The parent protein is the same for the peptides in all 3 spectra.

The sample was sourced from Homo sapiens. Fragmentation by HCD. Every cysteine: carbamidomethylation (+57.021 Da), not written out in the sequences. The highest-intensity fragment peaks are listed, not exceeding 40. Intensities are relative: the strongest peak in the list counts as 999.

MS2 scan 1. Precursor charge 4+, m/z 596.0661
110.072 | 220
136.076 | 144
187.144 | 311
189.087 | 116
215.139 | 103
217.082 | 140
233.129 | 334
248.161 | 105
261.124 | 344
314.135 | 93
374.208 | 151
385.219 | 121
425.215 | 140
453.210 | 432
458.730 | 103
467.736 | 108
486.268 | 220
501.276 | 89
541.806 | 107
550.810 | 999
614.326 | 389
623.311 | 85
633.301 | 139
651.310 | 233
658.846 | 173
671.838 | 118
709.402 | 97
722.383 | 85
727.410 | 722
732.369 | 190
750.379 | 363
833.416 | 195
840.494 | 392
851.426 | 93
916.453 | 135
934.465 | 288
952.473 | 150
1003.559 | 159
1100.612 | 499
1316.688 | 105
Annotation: 248.16 y2 +TK, 385.22 y3 +H, 486.27 y4 +T, 614.33 y5 +Q, 727.41 y6 +I, 840.49 y7 +I, 1003.56 y8 +Y, 1100.61 y9 +P, 550.81 y9(2+), 1316.69 y11 +SE, 658.85 y11(2+), 453.21 b4, 651.31 b6 +PT, 750.38 b7 +V, 851.43 b8 +T, 952.47 b9 +T, 709.40 y6-H2O, 541.81 y9-H2O(2+), 633.30 b6-H2O, 732.37 b7-H2O, 833.42 b8-H2O, 934.47 b9-H2O, 467.74 b9-H2O(2+), 425.22 a4, 623.31 a6, 722.38 a7, 187.14 TI-CO internal, 189.09 SE-CO internal, 215.14 TI internal, 217.08 SE internal, 233.13 PY-CO internal, 261.12 PY internal, 314.14 SEP internal, 374.21 PYI internal, 110.07 imm(H), 136.08 imm(Y)
Peptide candidates:
1. N[+0.9840]SLHPTVTTISEPYIIQTHTK [99%]

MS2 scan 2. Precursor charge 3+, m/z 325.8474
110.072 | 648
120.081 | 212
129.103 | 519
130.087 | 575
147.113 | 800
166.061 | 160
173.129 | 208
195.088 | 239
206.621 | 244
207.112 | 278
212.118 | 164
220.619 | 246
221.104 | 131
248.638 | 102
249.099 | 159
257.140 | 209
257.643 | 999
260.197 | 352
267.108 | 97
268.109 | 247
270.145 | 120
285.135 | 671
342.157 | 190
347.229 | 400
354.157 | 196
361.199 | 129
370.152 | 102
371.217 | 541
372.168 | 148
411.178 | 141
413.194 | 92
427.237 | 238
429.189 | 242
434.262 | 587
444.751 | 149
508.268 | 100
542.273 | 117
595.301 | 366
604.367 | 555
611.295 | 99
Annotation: 147.11 y1 +K, 260.20 y2 +L, 347.23 y3 +S, 434.26 y4 +S, 604.37 y6 +GL, 371.22 y7(2+) +H, 444.75 y8(2+) +F, 372.17 b3 +SFH, 429.19 b4 +G, 542.27 b5 +L, 129.10 y1-H2O, 130.09 y1-NH3, 354.16 b3-H2O, 411.18 b4-H2O, 611.30 b6-H2O, 207.11 a2, 195.09 HG internal, 257.14 FH-CO internal, 285.14 FH internal, 342.16 FHG internal, 110.07 imm(H), 120.08 imm(F)
Peptide candidates:
1. SFHGLSSLK [99%]

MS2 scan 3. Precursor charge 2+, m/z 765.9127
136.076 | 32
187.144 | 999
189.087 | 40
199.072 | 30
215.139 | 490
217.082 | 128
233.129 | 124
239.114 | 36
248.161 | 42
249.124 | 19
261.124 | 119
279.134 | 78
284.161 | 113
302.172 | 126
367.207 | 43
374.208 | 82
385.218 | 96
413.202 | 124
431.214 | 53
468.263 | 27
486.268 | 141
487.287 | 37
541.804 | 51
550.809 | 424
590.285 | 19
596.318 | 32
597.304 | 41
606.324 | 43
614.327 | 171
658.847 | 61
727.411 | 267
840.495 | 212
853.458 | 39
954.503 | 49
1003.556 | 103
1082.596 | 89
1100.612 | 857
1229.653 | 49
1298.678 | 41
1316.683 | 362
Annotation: 248.16 y2 +TK, 385.22 y3 +H, 486.27 y4 +T, 614.33 y5 +Q, 727.41 y6 +I, 840.50 y7 +I, 1003.56 y8 +Y, 1100.61 y9 +P, 550.81 y9(2+), 1229.65 y10 +E, 1316.68 y11 +S, 658.85 y11(2+), 215.14 b2 +TI, 302.17 b3 +S, 431.21 b4 +E, 367.21 y3-H2O, 596.32 y5-H2O, 597.30 y5-NH3, 1082.60 y9-H2O, 541.80 y9-H2O(2+), 606.32 y10-H2O(2+), 1298.68 y11-H2O, 284.16 b3-H2O, 413.20 b4-H2O, 187.14 a2, 189.09 SE-CO internal, 199.07 SE-H2O internal, 217.08 SE internal, 233.13 PY-CO internal, 239.11 TH internal, 261.12 PY internal, 374.21 PYI internal, 136.08 imm(Y)
Peptide candidates:
1. TISEPYIIQTHTK [99%]

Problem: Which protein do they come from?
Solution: Leucine-rich repeat-containing protein 4 (LRRC4, Q9HBW1).

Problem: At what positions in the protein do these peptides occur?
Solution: SFHGLSSLK (237-245), NSLHPTVTTISEPYIIQTHTK (625-645), TISEPYIIQTHTK (633-645).

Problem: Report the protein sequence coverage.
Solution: Out of 653 residues, 30; that is 5%.